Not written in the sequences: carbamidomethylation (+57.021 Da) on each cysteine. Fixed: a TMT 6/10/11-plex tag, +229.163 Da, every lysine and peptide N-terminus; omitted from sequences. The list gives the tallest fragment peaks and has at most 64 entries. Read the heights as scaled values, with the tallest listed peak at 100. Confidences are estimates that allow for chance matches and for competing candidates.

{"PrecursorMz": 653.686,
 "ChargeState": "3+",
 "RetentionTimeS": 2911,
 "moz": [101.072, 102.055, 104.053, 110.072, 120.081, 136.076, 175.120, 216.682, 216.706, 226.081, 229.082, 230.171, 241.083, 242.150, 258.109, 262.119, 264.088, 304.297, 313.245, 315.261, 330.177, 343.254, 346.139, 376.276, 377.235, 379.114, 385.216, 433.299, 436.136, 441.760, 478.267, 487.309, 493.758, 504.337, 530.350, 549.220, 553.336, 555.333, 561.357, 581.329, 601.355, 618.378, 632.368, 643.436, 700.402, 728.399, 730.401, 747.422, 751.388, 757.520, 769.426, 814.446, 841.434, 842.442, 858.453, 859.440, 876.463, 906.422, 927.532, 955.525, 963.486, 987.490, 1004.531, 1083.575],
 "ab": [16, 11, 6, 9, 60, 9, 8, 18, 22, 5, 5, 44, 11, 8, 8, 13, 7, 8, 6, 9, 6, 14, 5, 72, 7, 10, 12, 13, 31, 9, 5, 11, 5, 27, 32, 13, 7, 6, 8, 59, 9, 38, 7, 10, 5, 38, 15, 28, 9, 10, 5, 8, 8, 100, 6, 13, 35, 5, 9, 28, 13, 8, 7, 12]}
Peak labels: 842.44 -> b5, 376.28 -> y1, 120.08 -> imm(F), 581.33 -> b3, 230.17 -> intact tag, 728.40 -> b4, 618.38 -> y3, 876.46 -> y5, 747.42 -> y4, 955.53 -> b6, 504.34 -> y2, 101.07 -> imm(Q), 730.40 -> y4-NH3, 859.44 -> y5-NH3, 262.12 -> internal FN, 1083.58 -> b7, 487.31 -> y2-NH3, 102.06 -> imm(E), 601.36 -> y3-NH3, 927.53 -> a6, 242.15 -> internal LQ, 987.49 -> y6-NH3, 814.45 -> a5, 258.11 -> internal QE, 553.34 -> a3, 1004.53 -> y6, 377.24 -> b1, 858.45 -> y5-H2O, 493.76 -> y6-H2O(2+), 700.40 -> a4
Possible peptides:
1. FGFFNLQEENQK	99%
PTMs: only the fixed ones; Formula: C85[13C]8H137N19[15N]2O25; Matched intensity: 67%; Bond coverage: 10 of 11; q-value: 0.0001

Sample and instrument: The origin of the sample is Rattus norvegicus. Recorded for this sample: material: adenohypophysis; multiplexed conditions: negative control and GnRH (gonadorelin) treated. Proteolytic enzyme: trypsin. The peptide ions were fragmented by HCD; the mass spectrometer was Q Exactive HF.